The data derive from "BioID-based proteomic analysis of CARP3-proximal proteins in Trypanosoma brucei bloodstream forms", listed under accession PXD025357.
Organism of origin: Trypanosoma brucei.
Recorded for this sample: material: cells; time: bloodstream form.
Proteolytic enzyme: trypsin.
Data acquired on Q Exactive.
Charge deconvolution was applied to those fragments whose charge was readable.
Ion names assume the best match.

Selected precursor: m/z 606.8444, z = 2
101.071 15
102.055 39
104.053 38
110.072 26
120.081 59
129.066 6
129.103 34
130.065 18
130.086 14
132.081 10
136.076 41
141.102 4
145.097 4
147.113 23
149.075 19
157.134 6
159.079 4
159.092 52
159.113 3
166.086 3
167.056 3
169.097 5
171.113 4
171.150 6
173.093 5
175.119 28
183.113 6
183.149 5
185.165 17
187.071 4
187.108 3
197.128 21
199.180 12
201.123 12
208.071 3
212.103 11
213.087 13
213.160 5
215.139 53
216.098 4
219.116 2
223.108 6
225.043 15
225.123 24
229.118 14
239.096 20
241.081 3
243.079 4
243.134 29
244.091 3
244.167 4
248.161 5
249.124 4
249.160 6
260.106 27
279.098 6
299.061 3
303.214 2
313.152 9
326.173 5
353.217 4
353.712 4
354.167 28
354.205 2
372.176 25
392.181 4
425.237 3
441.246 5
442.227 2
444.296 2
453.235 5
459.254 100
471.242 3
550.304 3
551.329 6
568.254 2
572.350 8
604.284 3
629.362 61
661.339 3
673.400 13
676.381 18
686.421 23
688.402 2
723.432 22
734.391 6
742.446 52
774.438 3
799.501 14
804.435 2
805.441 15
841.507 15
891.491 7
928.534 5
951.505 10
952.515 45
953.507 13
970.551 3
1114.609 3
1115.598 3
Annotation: 102.06 is a1, 129.10 is y1-H2O, 130.09 is y1-NH3, 147.11 is y1, 215.14 is a2, 225.12 is b2-H2O, 243.13 is b2, 248.16 is y2, 313.15 is int. PNT, 354.17 is b3-H2O, 372.18 is b3, 441.25 is y4-H2O, 442.23 is y4-NH3, 453.24 is b4-H2O, 459.25 is y4, 471.24 is b4, 629.36 is y6, 742.45 is y7, 841.51 is y8, 970.55 is y9
Top candidate: ELEVLGLPNTK - 0.99
PTMs: none | Molecular formula: C54H93N13O18 | Calculated monoisotopic mass: 1211.6762 Da | Intensity explained: 38% | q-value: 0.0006 | From protein: Leucine-rich repeat protein (LRRP) (Tb10.61.2060, Q388E2) | Location: 233-243 | Taxon: Trypanosoma brucei